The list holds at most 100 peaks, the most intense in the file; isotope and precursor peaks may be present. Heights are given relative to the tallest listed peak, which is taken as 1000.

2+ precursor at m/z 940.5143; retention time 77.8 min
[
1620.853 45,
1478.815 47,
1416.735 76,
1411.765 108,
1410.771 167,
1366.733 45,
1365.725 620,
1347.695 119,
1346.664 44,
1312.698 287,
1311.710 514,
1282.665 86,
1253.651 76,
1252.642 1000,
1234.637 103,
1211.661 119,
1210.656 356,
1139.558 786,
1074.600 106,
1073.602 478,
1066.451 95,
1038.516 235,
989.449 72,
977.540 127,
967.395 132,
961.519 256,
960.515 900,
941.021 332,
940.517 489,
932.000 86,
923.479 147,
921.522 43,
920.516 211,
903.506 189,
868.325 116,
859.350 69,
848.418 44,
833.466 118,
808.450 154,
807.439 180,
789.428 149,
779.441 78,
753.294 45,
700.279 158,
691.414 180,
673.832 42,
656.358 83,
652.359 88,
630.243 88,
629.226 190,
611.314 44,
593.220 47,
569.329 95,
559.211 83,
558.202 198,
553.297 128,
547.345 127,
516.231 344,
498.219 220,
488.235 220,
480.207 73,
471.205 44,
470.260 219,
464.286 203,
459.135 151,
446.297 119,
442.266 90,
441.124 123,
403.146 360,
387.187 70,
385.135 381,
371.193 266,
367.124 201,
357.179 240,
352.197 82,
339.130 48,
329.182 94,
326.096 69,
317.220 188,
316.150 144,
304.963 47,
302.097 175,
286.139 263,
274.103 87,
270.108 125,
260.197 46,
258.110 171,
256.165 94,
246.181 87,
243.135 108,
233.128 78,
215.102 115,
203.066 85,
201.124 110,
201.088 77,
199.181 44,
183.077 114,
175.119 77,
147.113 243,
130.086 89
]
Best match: VDAALVTHLGPDNLFGLK 99%
Calculated monoisotopic mass: 1879.0203 Da
Precursor error: -3.3 ppm
Bond coverage: 14 of 17
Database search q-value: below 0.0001
Taxon: Dreissena polymorpha
Precursor neutral mass: 1879.014 Da
Stretches of unproven order: V1-D2, P11-D12, N13-L14
Peak assignments: 147.113: y1; 260.197: y2; 317.220: y3; 464.286: y4; 691.414: y6; 960.515: y9; 1073.602: y10; 1210.656: y11; 1311.710: y12; 656.358: y12²⁺; 1410.771: y13; 833.466: y16²⁺; 215.102: b2; 286.139: b3; 357.179: b4; 470.260: b5; 569.329: b6; 807.439: b8; 920.516: b9; 977.540: b10; 1416.735: b14; 1620.853: b16; 130.086: y1-NH3; 652.359: b7-H2O; 789.428: b8-H2O; 329.182: a4; 442.266: a5; 779.441: a8; 932.000: p-NH3²⁺; 940.517: p²⁺; 256.165: internal AAL; 258.110: internal DAA; 270.108: internal GPD; 352.197: internal THL; 371.193: internal DAAL; 921.522: b9 M+1; 941.021: p²⁺ M+1; 961.519: y9 M+1; 1074.600: y10 M+1; 1211.661: y11 M+1; 1411.765: y13 M+1

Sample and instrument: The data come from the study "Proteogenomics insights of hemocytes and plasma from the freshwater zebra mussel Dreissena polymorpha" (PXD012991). The sample comes from Dreissena polymorpha. Proteolysis: trypsin. Instrument for these spectra: Q Exactive.